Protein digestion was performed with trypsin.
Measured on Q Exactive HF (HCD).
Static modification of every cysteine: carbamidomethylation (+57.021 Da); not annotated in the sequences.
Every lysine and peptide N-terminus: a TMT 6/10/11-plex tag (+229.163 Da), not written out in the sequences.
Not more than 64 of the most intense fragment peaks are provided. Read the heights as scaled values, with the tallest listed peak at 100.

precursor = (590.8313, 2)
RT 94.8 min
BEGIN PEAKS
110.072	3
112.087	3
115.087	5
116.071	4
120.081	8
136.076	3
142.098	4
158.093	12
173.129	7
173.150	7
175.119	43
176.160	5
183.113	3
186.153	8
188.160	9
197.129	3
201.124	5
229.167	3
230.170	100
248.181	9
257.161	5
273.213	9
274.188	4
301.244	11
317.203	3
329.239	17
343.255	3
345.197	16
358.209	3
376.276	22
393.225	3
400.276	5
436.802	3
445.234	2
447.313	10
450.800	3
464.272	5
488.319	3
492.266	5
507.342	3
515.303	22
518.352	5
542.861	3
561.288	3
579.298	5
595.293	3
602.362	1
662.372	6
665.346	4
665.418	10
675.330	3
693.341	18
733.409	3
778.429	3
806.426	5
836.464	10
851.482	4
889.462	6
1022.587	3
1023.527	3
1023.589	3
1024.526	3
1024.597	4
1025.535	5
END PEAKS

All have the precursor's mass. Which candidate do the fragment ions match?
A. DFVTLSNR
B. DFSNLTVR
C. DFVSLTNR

Candidate B, DFSNLTVR. Totals of matched b and y ions: 4 for A, 10 for B and 4 for C.

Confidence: 99%
Interpreted peaks: cleaved tag at 230.170, y1 at 175.119, b4 at 693.341, b1 at 345.197, y1-NH3 at 158.093, y7 at 836.464, Imm-F at 120.081, b6-H2O at 889.462, b3 at 579.298, y2-NH3 at 257.161, b2 at 492.266, a2 at 464.272, b5 at 806.426, a4 at 665.346, y2 at 274.188, a5 at 778.429, Imm-R-NH3 at 112.087, y3-NH3 at 358.209, b4-H2O at 675.330, y4 at 488.319, b3-H2O at 561.288, a1 at 317.203, y5 at 602.362